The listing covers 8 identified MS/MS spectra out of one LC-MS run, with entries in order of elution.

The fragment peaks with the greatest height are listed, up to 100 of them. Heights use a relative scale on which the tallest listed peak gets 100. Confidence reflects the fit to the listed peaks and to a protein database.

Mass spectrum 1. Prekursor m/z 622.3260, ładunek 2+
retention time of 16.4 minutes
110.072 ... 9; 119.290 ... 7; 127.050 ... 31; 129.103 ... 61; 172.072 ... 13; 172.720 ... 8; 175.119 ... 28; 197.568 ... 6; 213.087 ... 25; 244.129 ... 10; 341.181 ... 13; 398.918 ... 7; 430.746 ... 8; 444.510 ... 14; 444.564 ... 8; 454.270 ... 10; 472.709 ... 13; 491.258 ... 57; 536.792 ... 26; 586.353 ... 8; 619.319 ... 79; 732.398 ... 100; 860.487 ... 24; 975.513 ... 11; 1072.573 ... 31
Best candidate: GNPDKLQSASAR [firm]
PTMs: none
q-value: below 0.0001
Protein: Glycine/betaine/sarcosine/D-proline reductase family selenoprotein B (HMPREF9195_01330, A0AA87NRX0)
Position in protein: 239-250
Labelled peaks: 732.398 [y7] | 619.319 [y6] | 491.258 [y5] | 1072.573 [y10] | 175.119 [y1] | 536.792 [y10++] | 213.087 [int. PD] | 860.487 [y8] | 341.181 [int. PDK] | 172.072 [b2] | 975.513 [y9] | 244.129 [int. DK] | 430.746 [y8++]

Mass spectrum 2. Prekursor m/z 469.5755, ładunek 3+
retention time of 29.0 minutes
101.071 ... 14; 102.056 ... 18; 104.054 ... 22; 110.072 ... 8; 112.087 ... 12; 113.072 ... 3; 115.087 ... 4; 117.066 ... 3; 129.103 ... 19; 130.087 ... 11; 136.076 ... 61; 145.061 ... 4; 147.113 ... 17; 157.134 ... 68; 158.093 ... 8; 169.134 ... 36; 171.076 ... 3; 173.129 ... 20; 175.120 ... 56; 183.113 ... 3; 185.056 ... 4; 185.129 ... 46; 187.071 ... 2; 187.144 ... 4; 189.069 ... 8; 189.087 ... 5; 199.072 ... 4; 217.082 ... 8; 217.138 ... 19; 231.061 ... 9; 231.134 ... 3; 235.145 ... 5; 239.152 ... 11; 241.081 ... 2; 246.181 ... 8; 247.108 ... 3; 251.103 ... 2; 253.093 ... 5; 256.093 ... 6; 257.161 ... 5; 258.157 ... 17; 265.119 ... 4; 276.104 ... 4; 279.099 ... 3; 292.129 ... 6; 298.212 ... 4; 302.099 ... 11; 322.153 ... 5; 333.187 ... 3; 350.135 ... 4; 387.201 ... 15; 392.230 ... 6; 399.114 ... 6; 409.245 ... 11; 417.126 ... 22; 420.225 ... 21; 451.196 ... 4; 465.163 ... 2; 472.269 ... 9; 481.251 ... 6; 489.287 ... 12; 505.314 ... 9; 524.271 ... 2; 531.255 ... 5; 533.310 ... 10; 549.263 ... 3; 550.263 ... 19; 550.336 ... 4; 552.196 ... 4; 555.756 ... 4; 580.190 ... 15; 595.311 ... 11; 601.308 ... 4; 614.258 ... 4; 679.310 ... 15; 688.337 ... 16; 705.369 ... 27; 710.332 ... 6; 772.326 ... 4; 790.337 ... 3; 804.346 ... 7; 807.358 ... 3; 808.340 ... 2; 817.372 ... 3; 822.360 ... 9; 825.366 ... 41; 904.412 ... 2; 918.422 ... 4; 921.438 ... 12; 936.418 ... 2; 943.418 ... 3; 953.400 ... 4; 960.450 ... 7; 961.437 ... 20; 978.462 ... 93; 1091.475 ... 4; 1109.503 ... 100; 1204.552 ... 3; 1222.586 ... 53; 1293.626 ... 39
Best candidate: LALMGSESESARR [firm]
PTMs: none
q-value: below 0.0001
Protein: Uncharacterized protein (HMPREF9195_00429, A0AA87NTM1)
Position in protein: 494-506
Labelled peaks: 1109.503 [y10] | 978.462 [y9] | 157.134 [a2] | 175.120 [y1] | 1222.586 [y11] | 185.129 [b2] | 1293.626 [y12] | 705.369 [y6] | 104.054 [Imm-M] | 961.437 [y9-NH3] | 102.056 [Imm-E] | 688.337 [y6-NH3] | 489.287 [y4] | 112.087 [Imm-R-NH3] | 921.438 [y8] | 472.269 [y4-NH3] | 158.093 [y1-NH3] | 217.082 [int. SE] | 189.069 [int. MG] | 960.450 [y9-H2O] | 189.087 [int. SE-CO] | 298.212 [b3] | 918.422 [b9] | 601.308 [y5-NH3] | 145.061 [int. GS] | 276.104 [int. MGS] | 199.072 [int. SE-H2O] | 817.372 [y7-NH3] | 117.066 [int. GS-CO] | 904.412 [y8-NH3]
Likely interfering peptide: KGAYLQEYEM[+15.9949]R (3+), giving 257.161 [b3] | 322.153 [y2] | 420.225 [b4] | 451.196 [y3] | 533.310 [b5] | 614.258 [y4]

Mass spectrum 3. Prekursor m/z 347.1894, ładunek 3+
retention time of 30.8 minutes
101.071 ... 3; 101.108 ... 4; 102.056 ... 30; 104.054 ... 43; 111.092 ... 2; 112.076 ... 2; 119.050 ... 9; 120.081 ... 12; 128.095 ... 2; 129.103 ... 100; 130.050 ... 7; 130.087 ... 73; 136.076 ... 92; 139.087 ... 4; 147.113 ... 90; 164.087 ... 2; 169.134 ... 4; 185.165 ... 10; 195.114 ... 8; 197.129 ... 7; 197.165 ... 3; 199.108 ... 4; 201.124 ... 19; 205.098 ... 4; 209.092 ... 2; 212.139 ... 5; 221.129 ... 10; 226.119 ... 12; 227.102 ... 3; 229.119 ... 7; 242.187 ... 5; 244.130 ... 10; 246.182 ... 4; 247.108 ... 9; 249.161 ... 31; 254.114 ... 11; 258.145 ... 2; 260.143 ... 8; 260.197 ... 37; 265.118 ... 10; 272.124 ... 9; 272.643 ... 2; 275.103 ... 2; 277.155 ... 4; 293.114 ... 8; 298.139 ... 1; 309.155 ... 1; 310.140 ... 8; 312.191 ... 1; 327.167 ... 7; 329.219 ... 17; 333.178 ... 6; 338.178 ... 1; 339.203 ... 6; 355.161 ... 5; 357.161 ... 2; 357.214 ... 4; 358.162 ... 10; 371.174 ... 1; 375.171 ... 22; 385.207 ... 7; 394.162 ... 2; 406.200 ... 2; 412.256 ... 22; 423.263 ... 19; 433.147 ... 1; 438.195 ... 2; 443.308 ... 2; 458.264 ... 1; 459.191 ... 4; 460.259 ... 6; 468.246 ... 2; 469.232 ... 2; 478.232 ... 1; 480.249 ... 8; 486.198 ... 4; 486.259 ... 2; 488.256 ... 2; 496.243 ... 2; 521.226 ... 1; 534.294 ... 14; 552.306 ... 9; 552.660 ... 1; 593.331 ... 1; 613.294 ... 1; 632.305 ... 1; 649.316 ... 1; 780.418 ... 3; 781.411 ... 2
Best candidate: MKDIEYLK [firm]
PTMs: none
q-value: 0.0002
Protein: Adenosine deaminase domain-containing protein (HMPREF9195_00683, A0AA87NSR2)
Position in protein: 1-8
Labelled peaks: 129.103 [y1-H2O] | 136.076 [Imm-Y] | 147.113 [y1] | 130.087 [y1-NH3] | 104.054 [Imm-M] | 260.197 [y2] | 249.161 [int. YL-CO] | 102.056 [Imm-E] | 375.171 [b3] | 201.124 [int. DI-CO] | 423.263 [y3] | 534.294 [y4-H2O] | 358.162 [int. DIE] | 244.130 [int. KD] | 265.118 [int. EY-CO] | 552.306 [y4] | 260.143 [b2] | 293.114 [int. EY] | 229.119 [int. DI] | 460.259 [a4] | 242.187 [y2-H2O] | 277.155 [int. YL] | 357.214 [int. KDI] | 101.108 [Imm-K] | 780.418 [y6] | 357.161 [b3-H2O] | 275.103 [int. EY-H2O] | 406.200 [int. IEY] | 488.256 [b4] | 486.259 [int. KDIE] | 309.155 [b5++] | 521.226 [int. DIEY]

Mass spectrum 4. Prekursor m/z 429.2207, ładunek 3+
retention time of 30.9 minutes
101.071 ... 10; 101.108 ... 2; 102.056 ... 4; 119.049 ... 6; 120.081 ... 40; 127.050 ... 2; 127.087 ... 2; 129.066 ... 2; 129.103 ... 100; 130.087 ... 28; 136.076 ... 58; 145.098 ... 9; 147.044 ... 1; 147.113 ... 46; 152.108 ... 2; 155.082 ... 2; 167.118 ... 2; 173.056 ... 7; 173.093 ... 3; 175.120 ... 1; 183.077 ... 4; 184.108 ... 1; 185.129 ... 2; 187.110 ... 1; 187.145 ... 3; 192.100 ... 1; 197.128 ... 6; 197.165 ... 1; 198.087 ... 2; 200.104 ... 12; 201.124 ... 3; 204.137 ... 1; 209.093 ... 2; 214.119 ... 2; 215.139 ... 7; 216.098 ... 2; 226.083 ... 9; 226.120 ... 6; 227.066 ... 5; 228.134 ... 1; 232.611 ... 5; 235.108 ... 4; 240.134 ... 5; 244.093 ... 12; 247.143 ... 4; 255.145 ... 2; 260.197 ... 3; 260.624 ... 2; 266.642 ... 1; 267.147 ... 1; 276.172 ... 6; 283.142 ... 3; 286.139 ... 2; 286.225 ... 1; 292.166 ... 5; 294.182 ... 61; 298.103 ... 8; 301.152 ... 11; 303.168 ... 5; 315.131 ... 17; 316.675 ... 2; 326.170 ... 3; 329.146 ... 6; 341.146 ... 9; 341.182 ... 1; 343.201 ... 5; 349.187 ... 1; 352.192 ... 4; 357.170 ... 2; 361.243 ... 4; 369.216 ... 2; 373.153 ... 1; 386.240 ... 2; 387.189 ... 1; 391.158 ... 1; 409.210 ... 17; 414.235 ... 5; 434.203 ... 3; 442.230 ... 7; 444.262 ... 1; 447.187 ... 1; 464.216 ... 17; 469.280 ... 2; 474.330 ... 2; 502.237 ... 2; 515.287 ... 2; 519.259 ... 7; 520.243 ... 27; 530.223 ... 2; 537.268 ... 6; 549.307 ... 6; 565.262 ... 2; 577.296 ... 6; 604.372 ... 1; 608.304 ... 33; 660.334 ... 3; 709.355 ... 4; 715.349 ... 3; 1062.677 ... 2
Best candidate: YKGDLTAQDFK [firm]
PTMs: none
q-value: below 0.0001
Protein: Uncharacterized protein (HMPREF9195_00544, A0AA87NTT5)
Position in protein: 300-310
Labelled peaks: 129.103 [y1-H2O] | 294.182 [y2] | 136.076 [Imm-Y] | 147.113 [y1] | 120.081 [Imm-F] | 608.304 [y5] | 130.087 [y1-NH3] | 520.243 [y4-NH3] | 315.131 [int. AQD] | 409.210 [y3] | 464.216 [b4] | 200.104 [int. AQ] | 244.093 [int. QD] | 301.152 [int. KGD] | 101.071 [Imm-Q] | 145.098 [int. TA-CO] | 519.259 [y4-H2O] | 215.139 [int. LT] | 173.056 [int. GD] | 549.307 [a5] | 197.128 [int. LT-H2O] | 537.268 [y4] | 276.172 [y2-H2O] | 577.296 [b5] | 292.166 [b2] | 232.611 [b4++] | 414.235 [int. KGDL] | 709.355 [y6] | 187.145 [int. LT-CO] | 660.334 [b6-H2O] | 173.093 [int. TA] | 155.082 [int. TA-H2O] | 101.108 [Imm-K] | 260.624 [y4-NH3++] | 286.139 [int. GDL] | 216.098 [int. QD-CO] | 349.187 [b3] | 447.187 [b4-NH3] | 387.189 [int. GDLT]

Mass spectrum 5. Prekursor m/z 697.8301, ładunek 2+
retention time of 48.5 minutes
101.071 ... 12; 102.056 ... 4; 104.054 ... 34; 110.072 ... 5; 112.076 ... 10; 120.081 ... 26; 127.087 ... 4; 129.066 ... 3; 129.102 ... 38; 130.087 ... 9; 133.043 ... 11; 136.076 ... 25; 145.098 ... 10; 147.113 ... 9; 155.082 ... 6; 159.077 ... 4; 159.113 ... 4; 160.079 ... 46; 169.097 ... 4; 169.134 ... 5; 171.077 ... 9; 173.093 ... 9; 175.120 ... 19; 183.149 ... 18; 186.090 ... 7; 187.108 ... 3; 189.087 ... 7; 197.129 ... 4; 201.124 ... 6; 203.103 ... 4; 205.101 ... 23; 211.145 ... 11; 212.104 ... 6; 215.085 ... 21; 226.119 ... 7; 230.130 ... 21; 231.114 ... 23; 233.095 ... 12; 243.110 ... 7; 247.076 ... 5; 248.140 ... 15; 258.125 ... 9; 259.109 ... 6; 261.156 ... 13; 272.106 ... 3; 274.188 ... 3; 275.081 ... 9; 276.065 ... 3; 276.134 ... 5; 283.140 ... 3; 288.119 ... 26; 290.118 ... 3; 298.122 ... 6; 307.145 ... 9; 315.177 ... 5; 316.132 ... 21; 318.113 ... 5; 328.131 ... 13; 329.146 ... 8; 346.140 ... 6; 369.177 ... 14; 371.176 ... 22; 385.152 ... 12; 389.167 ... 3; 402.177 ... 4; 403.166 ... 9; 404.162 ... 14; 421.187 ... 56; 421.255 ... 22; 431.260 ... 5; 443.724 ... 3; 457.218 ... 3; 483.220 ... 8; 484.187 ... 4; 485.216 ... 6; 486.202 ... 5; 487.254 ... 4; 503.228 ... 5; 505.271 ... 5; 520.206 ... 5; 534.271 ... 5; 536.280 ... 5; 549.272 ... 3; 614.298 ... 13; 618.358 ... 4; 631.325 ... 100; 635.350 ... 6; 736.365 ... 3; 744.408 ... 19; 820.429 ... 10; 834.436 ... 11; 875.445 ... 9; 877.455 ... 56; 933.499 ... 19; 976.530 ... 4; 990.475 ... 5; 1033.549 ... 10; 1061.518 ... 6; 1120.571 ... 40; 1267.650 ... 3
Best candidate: MTTADMLPIC[+57.0215]NK [firm]
PTMs: carbamidomethylation on C10
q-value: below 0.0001
Protein: Oxaloacetate decarboxylase alpha subunit (HMPREF9195_00923, A0AA87TF37)
Position in protein: 24-35
Labelled peaks: 631.325 [y5] | 421.187 [y3] | 129.102 [y1-H2O] | 104.054 [Imm-M] | 288.119 [int. TAD] | 205.101 [a2] | 371.176 [int. PIC[+57.0215]] | 215.085 [b2-H2O] | 316.132 [b3-H2O] | 744.408 [y6] | 404.162 [y3-NH3] | 261.156 [y2] | 614.298 [y5-NH3] | 233.095 [b2] | 133.043 [Imm-C(cam)] | 147.113 [y1] | 875.445 [y7] | 130.087 [y1-NH3] | 485.216 [int. PIC[+57.0215]N] | 1061.518 [y9] | 990.475 [y8] | 534.271 [y4] | 318.113 [int. ADM] | 520.206 [b5] | 389.167 [int. TTAD]
Likely interfering peptide: QFSGVGGQVDFVR (2+), giving 175.120 [y1] | 274.188 [y2] | 276.134 [b2] | 421.255 [y3] | 536.280 [y4] | 635.350 [y5] | 820.429 [y7] | 877.455 [y8] | 1033.549 [y10] | 1120.571 [y11] | 1267.650 [y12]

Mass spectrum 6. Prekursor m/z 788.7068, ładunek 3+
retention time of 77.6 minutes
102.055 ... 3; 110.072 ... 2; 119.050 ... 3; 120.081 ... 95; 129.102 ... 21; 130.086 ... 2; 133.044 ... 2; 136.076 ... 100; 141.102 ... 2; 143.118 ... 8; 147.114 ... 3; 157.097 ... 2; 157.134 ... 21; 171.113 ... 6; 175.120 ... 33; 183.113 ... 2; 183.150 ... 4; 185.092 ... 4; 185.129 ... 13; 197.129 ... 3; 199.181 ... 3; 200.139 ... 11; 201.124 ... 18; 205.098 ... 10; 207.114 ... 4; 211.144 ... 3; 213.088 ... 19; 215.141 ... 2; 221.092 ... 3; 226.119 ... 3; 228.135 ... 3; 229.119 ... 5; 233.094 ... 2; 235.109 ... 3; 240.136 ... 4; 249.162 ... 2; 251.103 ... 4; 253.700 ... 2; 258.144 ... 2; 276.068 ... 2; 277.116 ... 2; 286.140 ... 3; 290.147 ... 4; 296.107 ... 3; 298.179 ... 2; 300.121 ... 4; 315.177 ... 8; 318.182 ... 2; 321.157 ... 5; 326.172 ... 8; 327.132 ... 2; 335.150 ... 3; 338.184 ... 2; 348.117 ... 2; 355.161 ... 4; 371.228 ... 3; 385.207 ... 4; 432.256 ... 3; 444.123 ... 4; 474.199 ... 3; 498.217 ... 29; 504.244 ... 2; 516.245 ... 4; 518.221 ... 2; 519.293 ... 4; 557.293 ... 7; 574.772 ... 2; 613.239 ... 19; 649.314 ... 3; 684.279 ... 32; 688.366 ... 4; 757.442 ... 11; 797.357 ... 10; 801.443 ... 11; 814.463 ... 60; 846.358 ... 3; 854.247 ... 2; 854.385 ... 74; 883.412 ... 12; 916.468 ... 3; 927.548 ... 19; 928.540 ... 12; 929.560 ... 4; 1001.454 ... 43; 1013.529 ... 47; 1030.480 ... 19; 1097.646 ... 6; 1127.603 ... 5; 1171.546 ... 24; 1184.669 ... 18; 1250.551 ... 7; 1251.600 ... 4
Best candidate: ALEKDPDNFYGLFGLADC[+57.0215]YR [firm]
PTMs: carbamidomethylation on C18
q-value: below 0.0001
Protein: Tetratricopeptide repeat protein (HMPREF9195_00105, A0AA87NNY9)
Position in protein: 234-253
Labelled peaks: 136.076 [Imm-Y] | 120.081 [Imm-F] | 854.385 [y7] | 1001.454 [y8] | 175.120 [y1] | 684.279 [y5] | 498.217 [y3] | 1171.546 [y10] | 157.134 [a2] | 1030.480 [b9] | 613.239 [y4] | 213.088 [int. DP] | 185.129 [b2] | 883.412 [b8] | 797.357 [y6] | 205.098 [int. FG] | 143.118 [int. GL-CO] | 1250.551 [b11] | 557.293 [b5] | 171.113 [int. GL] | 321.157 [y2-NH3] | 185.092 [int. DP-CO] | 240.136 [int. EK-H2O] | 474.199 [int. PDNF] | 221.092 [int. YG] | 371.228 [int. LEK] | 102.055 [Imm-E] | 338.184 [y2] | 258.144 [int. EK] | 133.044 [Imm-C(cam)] | 318.182 [int. GLF] | 327.132 [int. PDN]
Likely interfering peptide: NIKYPLVSPDIIPDIAIVDDR (3+), giving 228.135 [b2] | 290.147 [y2] | 504.244 [y4] | 519.293 [b4] | 688.366 [y6] | 801.443 [y7] | 916.468 [y8] | 1013.529 [y9] | 1127.603 [b10]

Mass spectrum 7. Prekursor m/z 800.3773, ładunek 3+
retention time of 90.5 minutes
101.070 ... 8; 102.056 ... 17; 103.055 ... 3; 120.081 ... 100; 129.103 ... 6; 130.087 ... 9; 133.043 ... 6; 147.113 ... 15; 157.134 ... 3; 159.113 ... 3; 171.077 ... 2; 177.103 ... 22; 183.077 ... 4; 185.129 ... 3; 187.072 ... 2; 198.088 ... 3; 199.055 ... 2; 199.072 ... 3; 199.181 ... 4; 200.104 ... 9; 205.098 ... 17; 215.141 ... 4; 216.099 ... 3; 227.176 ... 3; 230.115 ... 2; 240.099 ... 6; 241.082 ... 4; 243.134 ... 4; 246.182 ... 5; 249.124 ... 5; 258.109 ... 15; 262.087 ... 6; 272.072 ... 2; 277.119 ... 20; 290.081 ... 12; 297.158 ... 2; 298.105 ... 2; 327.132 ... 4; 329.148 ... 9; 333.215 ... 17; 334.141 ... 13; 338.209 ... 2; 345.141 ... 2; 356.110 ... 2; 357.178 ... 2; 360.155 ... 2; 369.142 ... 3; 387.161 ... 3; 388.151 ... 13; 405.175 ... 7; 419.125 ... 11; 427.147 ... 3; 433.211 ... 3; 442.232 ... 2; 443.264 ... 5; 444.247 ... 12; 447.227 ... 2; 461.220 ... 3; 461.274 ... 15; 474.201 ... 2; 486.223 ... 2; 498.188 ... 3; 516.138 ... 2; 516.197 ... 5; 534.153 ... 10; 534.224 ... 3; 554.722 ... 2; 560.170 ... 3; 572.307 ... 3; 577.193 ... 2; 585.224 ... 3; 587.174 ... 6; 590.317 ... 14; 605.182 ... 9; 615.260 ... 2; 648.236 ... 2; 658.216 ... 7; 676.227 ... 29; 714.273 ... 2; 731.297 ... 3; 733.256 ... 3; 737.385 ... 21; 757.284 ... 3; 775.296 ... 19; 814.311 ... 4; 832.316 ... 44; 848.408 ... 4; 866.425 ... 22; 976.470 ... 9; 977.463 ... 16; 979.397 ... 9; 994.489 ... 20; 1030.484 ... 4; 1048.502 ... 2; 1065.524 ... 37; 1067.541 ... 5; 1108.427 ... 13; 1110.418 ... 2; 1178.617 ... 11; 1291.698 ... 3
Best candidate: C[+57.0215]EEDAAVGFELLAQEFEQSVK [firm]
PTMs: carbamidomethylation on C1
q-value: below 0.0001
Protein: (R)-2-hydroxyglutaryl-CoA dehydratase subunit alpha (HMPREF9195_01436, A0AA87TGD5)
Position in protein: 240-260
Labelled peaks: 120.081 [Imm-F] | 832.316 [b8] | 1065.524 [y9] | 676.227 [b6] | 866.425 [y7] | 177.103 [int. GF-CO] | 737.385 [y6] | 994.489 [y8] | 277.119 [int. FE] | 775.296 [b7] | 333.215 [y3] | 102.056 [Imm-E] | 205.098 [int. GF] | 977.463 [y8-NH3] | 258.109 [int. QE] | 461.274 [y4] | 147.113 [y1] | 590.317 [y5] | 334.141 [int. GFE] | 1108.427 [b10] | 444.247 [y4-NH3] | 290.081 [b2] | 1178.617 [y10] | 419.125 [b3] | 534.153 [b4] | 200.104 [int. AQ] | 130.087 [y1-NH3] | 329.148 [int. AQE] | 976.470 [y8-H2O] | 101.070 [Imm-Q] | 405.175 [int. QEF] | 658.216 [b6-H2O] | 133.043 [a1] | 129.103 [y1-H2O] | 262.087 [a2] | 240.099 [int. QE-H2O] | 587.174 [b5-H2O] | 249.124 [int. FE-CO] | 246.182 [y2] | 443.264 [y4-H2O] | 327.132 [int. EQS-H2O] | 199.181 [int. LL-CO] | 243.134 [int. EL] | 814.311 [b8-H2O] | 215.141 [int. EL-CO] | 227.176 [int. LL] | 433.211 [int. VGFE] | 157.134 [int. LA-CO] | 216.099 [int. QS] | 757.284 [b7-H2O] | 572.307 [y5-H2O] | 1291.698 [y11] | 185.129 [int. LA] | 198.088 [int. QS-H2O] | 534.224 [int. QEFE] | 648.236 [a6] | 442.232 [int. LAQE] | 447.227 [int. GFEL] | 230.115 [int. QE-CO] | 1048.502 [y9-NH3] | 272.072 [b2-H2O] | 357.178 [int. DAAV] | 516.138 [b4-H2O] | 187.072 [int. DA] | 345.141 [int. EQS]

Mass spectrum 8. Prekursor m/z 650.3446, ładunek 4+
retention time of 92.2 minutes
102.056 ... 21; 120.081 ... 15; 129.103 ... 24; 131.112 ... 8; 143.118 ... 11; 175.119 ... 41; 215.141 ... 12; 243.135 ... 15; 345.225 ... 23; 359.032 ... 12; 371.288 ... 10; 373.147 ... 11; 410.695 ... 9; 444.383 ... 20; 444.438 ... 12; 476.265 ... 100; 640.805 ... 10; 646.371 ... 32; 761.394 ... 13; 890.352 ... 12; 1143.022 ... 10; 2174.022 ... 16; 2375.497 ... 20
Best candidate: IENQEGVDAIDKILEVADGIMVAR [good]
PTMs: none
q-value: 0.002
Protein: Pyruvate kinase (HMPREF9195_00293, A0AA87NN21)
Position in protein: 220-243
Labelled peaks: 476.265 [y4] | 175.119 [y1] | 646.371 [y6] | 345.225 [y3] | 102.056 [Imm-E] | 243.135 [b2] | 761.394 [y7] | 215.141 [a2]

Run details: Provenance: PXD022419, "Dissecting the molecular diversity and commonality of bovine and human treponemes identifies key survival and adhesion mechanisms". Protease: trypsin. The instrument was Q Exactive.